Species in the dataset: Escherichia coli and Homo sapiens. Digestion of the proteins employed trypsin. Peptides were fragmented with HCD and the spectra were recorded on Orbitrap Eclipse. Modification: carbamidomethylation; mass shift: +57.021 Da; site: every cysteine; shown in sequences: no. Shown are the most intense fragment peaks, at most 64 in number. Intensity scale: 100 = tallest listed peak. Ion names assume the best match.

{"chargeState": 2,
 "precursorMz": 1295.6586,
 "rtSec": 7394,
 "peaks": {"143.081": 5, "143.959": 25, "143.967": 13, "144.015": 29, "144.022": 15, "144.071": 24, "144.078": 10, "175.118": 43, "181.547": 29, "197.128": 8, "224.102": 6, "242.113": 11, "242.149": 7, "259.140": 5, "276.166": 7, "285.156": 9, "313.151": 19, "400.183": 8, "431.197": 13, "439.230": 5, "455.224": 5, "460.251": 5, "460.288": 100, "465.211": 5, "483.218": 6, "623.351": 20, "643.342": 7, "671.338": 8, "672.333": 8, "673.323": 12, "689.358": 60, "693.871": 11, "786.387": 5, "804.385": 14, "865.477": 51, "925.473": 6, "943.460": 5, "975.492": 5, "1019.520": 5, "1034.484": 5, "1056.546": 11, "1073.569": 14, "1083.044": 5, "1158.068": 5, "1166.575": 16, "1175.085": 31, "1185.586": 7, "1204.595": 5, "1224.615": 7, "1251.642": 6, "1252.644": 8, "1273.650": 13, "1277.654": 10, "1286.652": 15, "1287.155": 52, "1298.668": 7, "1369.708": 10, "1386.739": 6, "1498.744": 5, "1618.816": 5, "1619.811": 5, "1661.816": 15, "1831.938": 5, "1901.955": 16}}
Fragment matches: 175.118 y(1), 276.166 y(2), 460.288 y(3), 689.358 y(5), 804.385 y(6), 1073.569 y(8), 1386.739 y(11), 975.492 y(16)++, 1083.044 y(19)++, 1175.085 y(21)++, 1224.615 y(22)++, 143.081 b(2), 242.149 b(3), 1901.955 b(19), 1158.068 b(22)++, 259.140 y(2)-NH3, 672.333 y(5)-NH3, 943.460 y(7)-NH3, 1056.546 y(8)-NH3, 1185.586 y(9)-NH3, 1298.668 y(10)-NH3, 1369.708 y(11)-NH3, 1498.744 y(12)-NH3, 1661.816 y(13)-NH3, 1166.575 y(21)-NH3++, 1286.652 prec-H2O++, 1287.155 prec-NH3++, 197.128 int(VP), 224.102 int(PSG-H2O), 242.113 int(PSG), 313.151 int(PSGA), 400.183 int(PSGAS)
Best match: AAVPSGASTGIYEALELRDNDK[+56.0262]TR
Match probability: 40%
Lower-ranked matches: another sequence or form, 60%
Observed mass: 2589.303 Da